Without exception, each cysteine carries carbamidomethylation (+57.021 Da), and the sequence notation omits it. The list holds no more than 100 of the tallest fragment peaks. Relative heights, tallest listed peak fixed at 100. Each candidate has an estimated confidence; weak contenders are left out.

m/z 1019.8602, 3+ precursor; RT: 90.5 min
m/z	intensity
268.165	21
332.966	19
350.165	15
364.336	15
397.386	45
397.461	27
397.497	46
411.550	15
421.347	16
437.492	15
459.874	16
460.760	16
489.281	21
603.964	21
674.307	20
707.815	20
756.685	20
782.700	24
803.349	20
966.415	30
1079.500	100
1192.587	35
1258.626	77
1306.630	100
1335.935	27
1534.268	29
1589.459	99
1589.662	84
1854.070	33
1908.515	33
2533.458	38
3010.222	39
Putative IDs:
#1 VSRDTDEYLINPIGLLYNELTASSFVK 90%
Mass error: -3.9 ppm | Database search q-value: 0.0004 | Observed mass: 3056.559 Da | Order not shown by the fragments: V1-D6, P12-L16, Y17-K27
Assigned peaks: 1079.50 [b9]; 1306.63 [b11]; 1258.63 [y11]; 1192.59 [b10]; 966.42 [b8]; 268.17 [internal-PIG]; 803.35 [b7]; 674.31 [b6]

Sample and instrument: Taxonomy: Schistosoma mansoni. Recorded for this sample: material: esophageal fragment; time: adult, 45 days after mouse infection. Digestion: trypsin.